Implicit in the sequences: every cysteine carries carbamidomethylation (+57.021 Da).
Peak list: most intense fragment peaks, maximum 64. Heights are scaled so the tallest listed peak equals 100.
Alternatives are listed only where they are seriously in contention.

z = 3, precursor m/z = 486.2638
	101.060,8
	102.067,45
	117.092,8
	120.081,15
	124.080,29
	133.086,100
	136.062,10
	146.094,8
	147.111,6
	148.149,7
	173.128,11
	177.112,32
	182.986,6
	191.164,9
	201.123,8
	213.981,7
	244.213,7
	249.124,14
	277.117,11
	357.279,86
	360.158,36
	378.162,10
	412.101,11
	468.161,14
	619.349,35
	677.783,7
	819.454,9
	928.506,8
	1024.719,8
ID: FETFISIMDILK
How sure: highly likely
Modified residues: none
Theoretical neutral mass: 1455.7683 Da
Mass error: +0.8 ppm
Bonds covered: 5 of 11
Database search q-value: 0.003
Protein match: Biopolymer transport protein ExbD (exbD, O25898)
Position in protein: 104-115
Taxon: Helicobacter pylori
Precursor neutral mass: 1455.770 Da
Ion assignments:
* 120.081 = F immonium
* 147.111 = y1
* 249.124 = a2
* 277.117 = b2
* 360.158 = b3-H2O
* 378.162 = b3
* 619.349 = y5
* 819.454 = y7

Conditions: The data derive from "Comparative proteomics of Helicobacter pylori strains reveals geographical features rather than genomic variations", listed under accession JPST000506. Protease: trypsin.